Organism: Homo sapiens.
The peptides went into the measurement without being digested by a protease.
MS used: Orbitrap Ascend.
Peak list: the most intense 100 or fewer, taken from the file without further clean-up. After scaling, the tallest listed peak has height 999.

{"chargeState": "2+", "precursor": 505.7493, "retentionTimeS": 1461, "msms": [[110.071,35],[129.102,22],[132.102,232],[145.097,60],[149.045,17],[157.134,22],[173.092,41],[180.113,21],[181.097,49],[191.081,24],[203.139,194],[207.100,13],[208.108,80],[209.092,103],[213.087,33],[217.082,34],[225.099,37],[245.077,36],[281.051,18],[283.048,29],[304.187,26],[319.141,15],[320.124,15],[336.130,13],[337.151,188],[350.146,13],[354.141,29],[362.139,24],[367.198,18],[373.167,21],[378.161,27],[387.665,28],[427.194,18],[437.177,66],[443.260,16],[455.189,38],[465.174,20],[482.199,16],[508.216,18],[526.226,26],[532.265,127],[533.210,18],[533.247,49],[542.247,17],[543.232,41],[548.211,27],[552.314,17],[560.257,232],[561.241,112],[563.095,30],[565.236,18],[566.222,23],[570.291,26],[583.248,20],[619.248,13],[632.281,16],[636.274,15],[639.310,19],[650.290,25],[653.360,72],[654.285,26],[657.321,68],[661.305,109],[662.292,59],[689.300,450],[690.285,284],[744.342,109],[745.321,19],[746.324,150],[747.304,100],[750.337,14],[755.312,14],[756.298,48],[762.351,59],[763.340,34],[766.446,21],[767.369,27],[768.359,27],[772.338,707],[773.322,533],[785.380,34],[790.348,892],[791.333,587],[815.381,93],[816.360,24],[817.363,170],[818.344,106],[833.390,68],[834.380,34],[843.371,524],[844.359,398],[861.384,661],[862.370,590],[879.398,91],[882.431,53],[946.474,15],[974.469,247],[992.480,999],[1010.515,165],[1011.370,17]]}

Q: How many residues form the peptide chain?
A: Residue count: 9.

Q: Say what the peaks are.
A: 132.102 [y_1] | 203.139 [y_2] | 304.187 [y_3] | 570.291 [y_5] | 657.321 [y_6] | 785.380 [y_7] | 882.431 [y_8] | 879.398 [b_8] | 639.310 [y_6-18] | 767.369 [y_7-18] | 768.359 [y_7-17] | 208.108 [b_2-18] | 209.092 [b_2-17] | 337.151 [b_3-17] | 560.257 [b_5-18] | 561.241 [b_5-17] | 689.300 [b_6-18] | 690.285 [b_6-17] | 790.348 [b_7-18] | 791.333 [b_7-17] | 861.384 [b_8-18] | 862.370 [b_8-17] | 145.097 [internal TA-28] | 173.092 [internal TA] | 225.099 [internal SH] | 336.130 [internal SHE-18] | 354.141 [internal SHE] | 455.189 [internal SHET] | 482.199 [internal QSHE] | 110.071 [imm H]

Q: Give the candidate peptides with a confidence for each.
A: {"QPQSHETAL": "99%"}
Likely also present: DEITGKKGY (2+), giving 245.077 [b_2] | 367.198 [y_3] | 552.314 [y_5] | 653.360 [y_6] | 766.446 [y_7]